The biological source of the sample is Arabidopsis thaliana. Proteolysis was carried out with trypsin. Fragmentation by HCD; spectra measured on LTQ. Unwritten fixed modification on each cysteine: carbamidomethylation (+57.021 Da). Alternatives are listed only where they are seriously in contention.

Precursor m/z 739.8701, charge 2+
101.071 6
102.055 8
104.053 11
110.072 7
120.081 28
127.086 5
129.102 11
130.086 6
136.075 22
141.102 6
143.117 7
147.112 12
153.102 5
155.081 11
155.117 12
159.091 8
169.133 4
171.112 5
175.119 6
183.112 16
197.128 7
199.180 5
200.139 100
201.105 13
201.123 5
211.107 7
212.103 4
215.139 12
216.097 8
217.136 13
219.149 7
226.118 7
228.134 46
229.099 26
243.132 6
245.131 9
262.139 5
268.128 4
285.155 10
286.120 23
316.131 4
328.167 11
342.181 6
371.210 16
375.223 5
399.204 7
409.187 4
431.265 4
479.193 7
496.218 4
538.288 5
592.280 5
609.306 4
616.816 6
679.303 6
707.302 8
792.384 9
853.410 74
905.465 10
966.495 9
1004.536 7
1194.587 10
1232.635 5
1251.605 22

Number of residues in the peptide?
The peptide has 13 residues.

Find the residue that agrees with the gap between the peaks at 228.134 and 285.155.
It works out to 57.021, which fits glycine (G) (residue mass 57.021).

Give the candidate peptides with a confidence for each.
NIGPMIPSMYLDK
Estimated confidence: confident, 99%

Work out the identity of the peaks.
104.053 Imm-M; 127.086 internal-GP-28; 129.102 y1-18; 130.086 y1-17; 136.075 Imm-Y; 143.117 internal-IG-28; 147.112 y1; 155.081 internal-GP; 171.112 internal-IG; 200.139 a2; 201.105 internal-PM-28; 211.107 b2-17; 217.136 internal-MI-28; 228.134 b2; 229.099 internal-PM; 245.131 internal-MI; 262.139 y2; 268.128 b3-17; 285.155 b3; 286.120 internal-GPM; 316.131 internal-PSM; 342.181 internal-PMI; 375.223 y3; 399.204 internal-IGPM; 479.193 internal-PSMY; 496.218 b5-17; 538.288 y4; 592.280 internal-PSMYL; 609.306 b6-17; 707.302 internal-PSMYLD; 853.410 y7; 966.495 y8; 1194.587 y10; 1251.605 y11

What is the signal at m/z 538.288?
Identity of m/z 538.288: y4 - the last 4 residues (YLDK), charge 1+.

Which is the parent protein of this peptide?
UDP-glycosyltransferase 74D1 (UGT74D1, Q9SKC5), residues 228 to 240; it is shared, with other genes numbering 3.

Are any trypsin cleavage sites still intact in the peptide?
There are none.

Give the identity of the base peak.
m/z 200.139 is identified as a2, representing the first 2 residues (NI), charge 1+, minus CO.